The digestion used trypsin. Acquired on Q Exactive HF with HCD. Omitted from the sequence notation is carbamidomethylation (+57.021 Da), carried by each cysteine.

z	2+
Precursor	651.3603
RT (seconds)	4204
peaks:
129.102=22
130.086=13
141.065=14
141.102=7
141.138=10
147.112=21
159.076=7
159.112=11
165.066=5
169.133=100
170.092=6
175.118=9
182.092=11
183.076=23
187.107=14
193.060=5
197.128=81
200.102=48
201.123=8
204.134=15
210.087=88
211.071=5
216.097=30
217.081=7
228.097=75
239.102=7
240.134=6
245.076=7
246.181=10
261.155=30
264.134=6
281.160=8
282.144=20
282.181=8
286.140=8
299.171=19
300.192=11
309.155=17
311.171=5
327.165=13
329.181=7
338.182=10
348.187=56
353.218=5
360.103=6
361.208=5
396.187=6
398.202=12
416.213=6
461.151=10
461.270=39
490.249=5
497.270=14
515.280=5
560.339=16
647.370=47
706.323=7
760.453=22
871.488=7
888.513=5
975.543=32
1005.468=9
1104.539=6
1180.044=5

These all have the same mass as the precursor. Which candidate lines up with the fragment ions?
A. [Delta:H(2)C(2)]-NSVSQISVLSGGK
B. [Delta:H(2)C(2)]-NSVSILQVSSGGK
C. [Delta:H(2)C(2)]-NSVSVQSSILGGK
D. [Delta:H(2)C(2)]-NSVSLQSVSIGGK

A fits best.

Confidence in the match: fairly confident, 90%
Peaks accounted for: 129.102: y(1)-H2O+ | 130.086: y(1)-NH3+ | 141.065: b(1)+ | 147.112: y(1)+ | 187.107: y(2)-NH3+ | 200.102: a(2)+ | 201.123: int IS | 204.134: y(2)+ | 210.087: b(2)-H2O+ | 211.071: b(2)-NH3+ | 216.097: int SQ | 228.097: b(2)+ | 261.155: y(3)+ | 282.181: int ISV-H2O | 299.171: a(3)+ | 300.192: int ISV | 309.155: b(3)-H2O+ | 311.171: int SQI-H2O | 327.165: b(3)+ | 329.181: int SQI | 348.187: y(4)+ | 396.187: b(4)-H2O+ | 416.213: int SQIS | 461.270: y(5)+ | 560.339: y(6)+ | 647.370: y(7)+ | 760.453: y(8)+ | 871.488: y(9)-NH3+ | 888.513: y(9)+ | 975.543: y(10)+